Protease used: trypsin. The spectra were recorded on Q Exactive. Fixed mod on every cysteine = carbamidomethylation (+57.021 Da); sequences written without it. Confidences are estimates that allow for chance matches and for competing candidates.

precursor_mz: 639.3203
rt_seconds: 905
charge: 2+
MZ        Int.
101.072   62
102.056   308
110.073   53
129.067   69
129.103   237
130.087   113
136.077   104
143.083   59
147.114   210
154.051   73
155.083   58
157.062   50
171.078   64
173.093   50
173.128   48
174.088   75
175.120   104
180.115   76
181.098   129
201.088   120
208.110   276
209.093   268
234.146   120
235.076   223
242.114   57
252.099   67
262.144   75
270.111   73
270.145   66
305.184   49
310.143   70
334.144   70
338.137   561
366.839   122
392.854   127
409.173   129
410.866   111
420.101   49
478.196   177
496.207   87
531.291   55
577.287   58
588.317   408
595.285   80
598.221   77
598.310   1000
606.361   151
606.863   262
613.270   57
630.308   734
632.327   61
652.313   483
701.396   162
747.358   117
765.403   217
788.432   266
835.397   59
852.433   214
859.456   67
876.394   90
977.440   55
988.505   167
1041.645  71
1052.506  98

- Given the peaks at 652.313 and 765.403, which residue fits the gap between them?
  With a residue mass of 113.084, leucine or isoleucine (L/I) matches the gap of 113.090.

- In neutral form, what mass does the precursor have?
  Computed: 1276.626 Da. Method: (m/z − 1.00728) × 2.

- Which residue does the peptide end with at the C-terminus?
  R = arginine.

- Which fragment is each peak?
  175.120 = y1, 595.285 = y5, 652.313 = y6, 765.403 = y7, 852.433 = y8, 1052.506 = y10, 531.291 = y5-CH4SO, 577.287 = y5-H2O, 588.317 = y6-CH4SO, 701.396 = y7-CH4SO, 788.432 = y8-CH4SO, 835.397 = y8-NH3, 208.110 = b2-H2O, 209.093 = b2-NH3, 338.137 = b3-NH3, 409.173 = b4-NH3, 496.207 = b5-NH3, 101.072 = a1, 630.308 = precursor-H2O++, 334.144 = internal SM[Oxidation]V, 102.056 = Imm-E

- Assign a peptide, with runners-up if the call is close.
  {"QPEASIGSM[Oxidation]VSR": 0.99}

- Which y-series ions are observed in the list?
  y1, y5, y6, y7, y8 and y10.

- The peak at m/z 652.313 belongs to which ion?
  The identity of the m/z 652.313 peak is y6: the last 6 residues (GSMVSR), charge 1+.